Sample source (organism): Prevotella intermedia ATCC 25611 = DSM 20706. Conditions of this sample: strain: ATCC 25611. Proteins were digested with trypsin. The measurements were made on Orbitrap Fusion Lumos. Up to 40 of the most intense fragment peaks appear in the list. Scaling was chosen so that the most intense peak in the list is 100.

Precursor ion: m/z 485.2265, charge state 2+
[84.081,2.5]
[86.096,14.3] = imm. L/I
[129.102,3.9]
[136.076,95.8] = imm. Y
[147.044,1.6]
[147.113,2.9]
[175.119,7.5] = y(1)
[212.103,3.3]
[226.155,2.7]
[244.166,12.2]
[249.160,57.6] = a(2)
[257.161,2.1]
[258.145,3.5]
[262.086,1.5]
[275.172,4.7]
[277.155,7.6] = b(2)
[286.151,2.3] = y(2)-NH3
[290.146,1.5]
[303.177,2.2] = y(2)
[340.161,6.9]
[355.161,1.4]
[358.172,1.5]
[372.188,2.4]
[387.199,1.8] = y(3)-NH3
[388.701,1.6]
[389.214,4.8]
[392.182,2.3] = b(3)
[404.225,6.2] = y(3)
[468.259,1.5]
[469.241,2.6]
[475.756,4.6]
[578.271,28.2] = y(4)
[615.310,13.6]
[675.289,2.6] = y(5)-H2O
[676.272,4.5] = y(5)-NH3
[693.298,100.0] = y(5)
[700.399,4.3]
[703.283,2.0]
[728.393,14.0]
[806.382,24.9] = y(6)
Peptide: YLDC[Propionamide]TQR [0.90]
Modifications: propionamide on C4 | Elemental formula: C40H64N12O14S | Monoisotopic mass: 968.4386 Da | Mass error: -0.1 ppm | Bonds covered: 6 of 6 | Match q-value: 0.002 | Neutral mass: 968.438 Da